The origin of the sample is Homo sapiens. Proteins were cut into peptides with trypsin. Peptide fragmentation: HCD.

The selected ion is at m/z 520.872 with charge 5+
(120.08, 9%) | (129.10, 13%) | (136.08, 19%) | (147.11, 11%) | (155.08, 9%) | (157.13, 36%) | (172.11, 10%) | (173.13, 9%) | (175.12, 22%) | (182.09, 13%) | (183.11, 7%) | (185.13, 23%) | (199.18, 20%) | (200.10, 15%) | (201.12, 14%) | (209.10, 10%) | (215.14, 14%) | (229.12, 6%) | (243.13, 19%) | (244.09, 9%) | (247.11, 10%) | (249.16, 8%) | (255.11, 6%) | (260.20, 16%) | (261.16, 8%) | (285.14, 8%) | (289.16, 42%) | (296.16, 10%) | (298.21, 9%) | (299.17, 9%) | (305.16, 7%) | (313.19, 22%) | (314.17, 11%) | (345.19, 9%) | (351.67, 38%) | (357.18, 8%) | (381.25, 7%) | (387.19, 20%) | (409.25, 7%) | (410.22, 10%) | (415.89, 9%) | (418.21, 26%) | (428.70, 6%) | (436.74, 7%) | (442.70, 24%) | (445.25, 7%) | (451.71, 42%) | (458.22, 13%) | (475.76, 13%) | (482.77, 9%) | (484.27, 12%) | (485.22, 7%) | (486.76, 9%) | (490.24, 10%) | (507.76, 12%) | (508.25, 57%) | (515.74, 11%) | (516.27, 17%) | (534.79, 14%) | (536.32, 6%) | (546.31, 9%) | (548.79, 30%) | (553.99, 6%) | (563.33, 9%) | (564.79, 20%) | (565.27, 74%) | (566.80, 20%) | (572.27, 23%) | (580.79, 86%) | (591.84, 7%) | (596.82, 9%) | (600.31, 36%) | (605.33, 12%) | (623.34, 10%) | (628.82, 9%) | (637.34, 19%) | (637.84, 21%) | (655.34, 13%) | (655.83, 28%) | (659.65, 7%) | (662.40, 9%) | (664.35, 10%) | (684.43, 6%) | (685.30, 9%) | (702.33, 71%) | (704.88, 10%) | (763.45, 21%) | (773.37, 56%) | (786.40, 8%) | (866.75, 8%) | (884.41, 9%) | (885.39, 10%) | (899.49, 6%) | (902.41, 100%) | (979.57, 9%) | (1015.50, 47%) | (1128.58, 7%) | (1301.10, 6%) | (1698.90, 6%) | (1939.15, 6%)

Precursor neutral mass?
2599.324 Da, found by subtracting 1.00728 from the m/z and multiplying the difference by 5.

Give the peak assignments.
175.12 y1+ +R; 289.16 y2+ +N; 418.21 y3+ +E; 565.27 y4+ +F; 702.33 y5+ +H; 351.67 y5++; 773.37 y6+ +A; 387.19 y6++; 902.41 y7+ +E; 451.71 y7++; 1015.50 y8+ +I; 508.25 y8++; 1128.58 y9+ +L; 564.79 y9++; 600.31 y10++ +A; 664.35 y11++ +Q; 345.19 b5++; 516.27 b8++ +DLN; 580.79 b9++ +E; 637.34 b10++ +L; 685.30 y5-NH3+; 885.39 y7-NH3+; 442.70 y7-H2O++; 655.34 y11-H2O++; 655.83 y11-NH3++; 786.40 b6-H2O+; 507.76 b8-NH3++; 572.27 b9-NH3++; 628.82 b10-NH3++; 157.13 int AL-CO; 172.11 int QA-CO; 185.13 int AL; 200.10 int QA; 201.12 int DL-CO; 209.10 int AH; 215.14 int EL-CO; 229.12 int DL; 243.13 int EL; 244.09 int NE; 285.14 int HF; 296.16 int IEA-H2O; 298.21 int ALI; 313.19 int LQA; 314.17 int IEA; 357.18 int LNE; 485.22 int EAHF; 120.08 Imm-F; 637.84 b10++ 13C

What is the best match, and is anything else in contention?
KRM[Oxidation]EKDLNELQALIEAHFENR, probability 99%

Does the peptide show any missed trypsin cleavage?
missed=3; after K1, R2 and K5.

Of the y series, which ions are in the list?
y1, y2, y3, y4, y5, y6, y7, y8, y9, y10 and y11.

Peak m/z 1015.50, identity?
m/z 1015.50 is y8+: the last 8 residues (IEAHFENR), charge 1+.